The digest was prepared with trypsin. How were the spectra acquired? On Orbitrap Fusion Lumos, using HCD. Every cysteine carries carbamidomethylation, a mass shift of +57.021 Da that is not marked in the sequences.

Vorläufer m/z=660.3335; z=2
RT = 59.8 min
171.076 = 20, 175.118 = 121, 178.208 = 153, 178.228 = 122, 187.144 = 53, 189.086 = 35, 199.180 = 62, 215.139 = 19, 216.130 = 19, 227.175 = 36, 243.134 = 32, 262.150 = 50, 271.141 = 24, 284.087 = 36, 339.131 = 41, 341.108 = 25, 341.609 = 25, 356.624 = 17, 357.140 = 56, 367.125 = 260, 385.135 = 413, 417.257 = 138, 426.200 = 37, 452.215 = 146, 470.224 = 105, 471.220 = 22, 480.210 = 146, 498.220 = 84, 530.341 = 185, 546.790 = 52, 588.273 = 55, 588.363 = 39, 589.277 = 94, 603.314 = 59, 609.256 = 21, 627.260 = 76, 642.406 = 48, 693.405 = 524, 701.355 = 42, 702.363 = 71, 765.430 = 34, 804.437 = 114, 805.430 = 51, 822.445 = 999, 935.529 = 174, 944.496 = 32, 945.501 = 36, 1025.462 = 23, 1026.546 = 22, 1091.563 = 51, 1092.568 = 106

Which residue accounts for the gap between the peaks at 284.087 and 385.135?
The gap is 101.048, which matches threonine (T), residue mass 101.048.

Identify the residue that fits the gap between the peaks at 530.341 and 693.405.
Observed 163.064, residue mass 163.063, matched to tyrosine (Y).

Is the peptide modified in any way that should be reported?
Yes, list cyclisation to pyroglutamate on the N-terminus and a diglycine remnant of ubiquitin on K9.

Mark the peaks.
[(175.118, "y1"), (417.257, "y2"), (530.341, "y3"), (693.405, "y4"), (822.445, "y5"), (935.529, "y6"), (284.087, "b3"), (385.135, "b4"), (498.220, "b5"), (627.260, "b6"), (804.437, "y5-H2O"), (367.125, "b4-H2O"), (480.210, "b5-H2O"), (609.256, "b6-H2O"), (357.140, "a4"), (470.224, "a5"), (187.144, "int. TI-CO"), (215.139, "int. TI"), (243.134, "int. IE")]

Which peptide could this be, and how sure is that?
[Gln->pyro-Glu]-QGDTIEYLK[GG]R
Chance of being right: 99%

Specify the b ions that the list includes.
b3, b4, b5 and b6.

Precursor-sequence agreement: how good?
Calculated m/z: 660.3331; error: +0.5 ppm.